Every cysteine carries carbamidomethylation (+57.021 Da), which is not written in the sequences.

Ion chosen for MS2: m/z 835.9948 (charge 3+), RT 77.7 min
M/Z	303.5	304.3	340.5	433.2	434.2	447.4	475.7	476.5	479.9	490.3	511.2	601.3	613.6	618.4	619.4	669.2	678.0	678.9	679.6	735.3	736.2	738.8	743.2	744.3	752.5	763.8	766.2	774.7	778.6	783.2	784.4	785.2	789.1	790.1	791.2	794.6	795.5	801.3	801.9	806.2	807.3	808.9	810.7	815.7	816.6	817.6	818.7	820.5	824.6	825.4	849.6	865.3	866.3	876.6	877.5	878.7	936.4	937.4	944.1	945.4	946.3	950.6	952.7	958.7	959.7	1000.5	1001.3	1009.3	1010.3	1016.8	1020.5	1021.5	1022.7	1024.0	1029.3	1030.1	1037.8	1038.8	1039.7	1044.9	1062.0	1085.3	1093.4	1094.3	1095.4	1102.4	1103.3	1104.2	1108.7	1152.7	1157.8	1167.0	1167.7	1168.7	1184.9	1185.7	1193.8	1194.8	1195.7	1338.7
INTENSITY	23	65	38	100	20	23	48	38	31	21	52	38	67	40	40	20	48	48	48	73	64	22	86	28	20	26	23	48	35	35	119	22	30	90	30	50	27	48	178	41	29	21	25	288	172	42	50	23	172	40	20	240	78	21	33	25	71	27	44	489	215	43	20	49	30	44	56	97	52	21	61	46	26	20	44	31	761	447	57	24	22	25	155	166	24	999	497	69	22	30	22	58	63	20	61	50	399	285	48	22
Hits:
* CE[Methyl]EGQCVCDEGFAGVDCSEKR [80%]
* CEE[Methyl]GQCVCDEGFAGVDCSEKR [10%]
Fragment assignments, taking the likeliest candidate:
- 1102.4: b19++ or y19++
- 1037.8: b18++ or y18++
- 945.4: y16++
- 815.7: y14++
- 865.3: y15++
- 433.2: b3
- 1009.3: y17++ or a8
- 743.2: b12++
- 434.2: b3 13C

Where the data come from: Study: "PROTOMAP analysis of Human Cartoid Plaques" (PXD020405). The sample was sourced from Homo sapiens. Conditions of this sample: material: carotid atherosclerotic plaque tissue; clinical group: carotid atherosclerosis; method: SDS-PAGE in-gel tryptic digest, label-free LC-MS/MS; fraction: gel band 1. Proteins were proteolysed with trypsin. Fragmentation was carried out by CID. Fragment m/z values are accurate only to about 0.5.